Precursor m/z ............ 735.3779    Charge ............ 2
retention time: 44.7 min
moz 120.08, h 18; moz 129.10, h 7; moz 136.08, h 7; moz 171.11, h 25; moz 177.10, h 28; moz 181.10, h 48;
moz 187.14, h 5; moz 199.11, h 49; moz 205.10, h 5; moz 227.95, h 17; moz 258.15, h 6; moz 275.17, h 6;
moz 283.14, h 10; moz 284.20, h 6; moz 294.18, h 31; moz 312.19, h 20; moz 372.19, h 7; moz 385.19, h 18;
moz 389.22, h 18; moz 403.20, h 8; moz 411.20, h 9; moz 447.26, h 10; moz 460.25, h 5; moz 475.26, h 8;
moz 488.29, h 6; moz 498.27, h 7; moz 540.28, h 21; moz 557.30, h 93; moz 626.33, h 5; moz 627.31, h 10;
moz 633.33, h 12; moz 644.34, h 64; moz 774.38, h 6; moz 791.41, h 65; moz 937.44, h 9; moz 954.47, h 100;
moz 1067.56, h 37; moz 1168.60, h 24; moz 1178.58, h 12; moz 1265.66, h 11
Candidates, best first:
1. GFPTIYFSPANQK, probability 99%
Elemental formula: C70H100N16O19 | Error: +4.2 ppm | Explained intensity: 93% | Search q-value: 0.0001 | Measured neutral mass: 1468.741 Da | Order not shown by the fragments: G1-F2, Q12-K13
Interpreted peaks: 275.17 -> y2, 389.22 -> y3, 460.25 -> y4, 557.30 -> y5, 644.34 -> y6, 791.41 -> y7, 954.47 -> y8, 1067.56 -> y9, 1168.60 -> y10, 1265.66 -> y11, 633.33 -> y11^2+, 205.10 -> b2, 403.20 -> b4, 129.10 -> y1-18, 258.15 -> y2-17, 372.19 -> y3-17, 540.28 -> y5-17, 626.33 -> y6-18, 627.31 -> y6-17, 774.38 -> y7-17, 937.44 -> y8-17, 385.19 -> b4-18, 177.10 -> a2, 171.11 -> internal PT-28, 181.10 -> internal PT-18, 199.11 -> internal PT, 283.14 -> internal PAN, 294.18 -> internal PTI-18, 312.19 -> internal PTI, 411.20 -> internal PANQ, 475.26 -> internal PTIY, 120.08 -> imm. F, 136.08 -> imm. Y

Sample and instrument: Species in the dataset: Mus musculus and Heterocephalus glaber. Conditions of this sample: extract: in-gel tryptic digest. Cleaved with trypsin. The fragmentation method was HCD, and the measurements were made on Orbitrap Exploris 480.